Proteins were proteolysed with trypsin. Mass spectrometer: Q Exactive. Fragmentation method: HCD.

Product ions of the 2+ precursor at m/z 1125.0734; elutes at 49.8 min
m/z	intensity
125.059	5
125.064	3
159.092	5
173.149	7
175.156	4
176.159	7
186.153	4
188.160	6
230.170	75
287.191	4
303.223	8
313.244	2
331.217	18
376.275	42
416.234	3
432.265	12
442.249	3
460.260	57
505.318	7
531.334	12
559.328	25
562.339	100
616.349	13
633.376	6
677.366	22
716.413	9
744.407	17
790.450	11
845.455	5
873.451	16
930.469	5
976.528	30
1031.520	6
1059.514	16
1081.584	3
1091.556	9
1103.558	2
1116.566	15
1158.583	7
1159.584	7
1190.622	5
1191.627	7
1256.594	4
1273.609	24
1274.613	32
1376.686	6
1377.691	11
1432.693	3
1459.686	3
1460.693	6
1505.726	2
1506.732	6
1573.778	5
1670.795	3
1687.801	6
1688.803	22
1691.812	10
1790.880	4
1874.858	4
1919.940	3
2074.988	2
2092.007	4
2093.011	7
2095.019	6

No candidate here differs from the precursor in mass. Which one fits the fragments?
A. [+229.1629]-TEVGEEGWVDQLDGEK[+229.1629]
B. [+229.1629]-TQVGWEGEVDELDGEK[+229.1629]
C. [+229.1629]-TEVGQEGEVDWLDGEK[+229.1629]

C

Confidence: 99%
Fragment matches: 376.275 = y1, 505.318 = y2, 562.339 = y3, 677.366 = y4, 790.450 = y5, 976.528 = y6, 1091.556 = y7, 1190.622 = y8, 1376.686 = y10, 1505.726 = y11, 331.217 = b1, 460.260 = b2, 559.328 = b3, 616.349 = b4, 744.407 = b5, 873.451 = b6, 930.469 = b7, 1059.514 = b8, 1158.583 = b9, 1273.609 = b10, 1459.686 = b11, 1687.801 = b13, 442.249 = b2-H2O, 1256.594 = b10-NH3, 303.223 = a1, 432.265 = a2, 531.334 = a3, 716.413 = a5, 845.455 = a6, 1031.520 = a8, 159.092 = W immonium, 230.170 = cleaved tag, 1159.584 = b9 isotope, 1191.627 = y8 isotope, 1274.613 = b10 isotope, 1460.693 = b11 isotope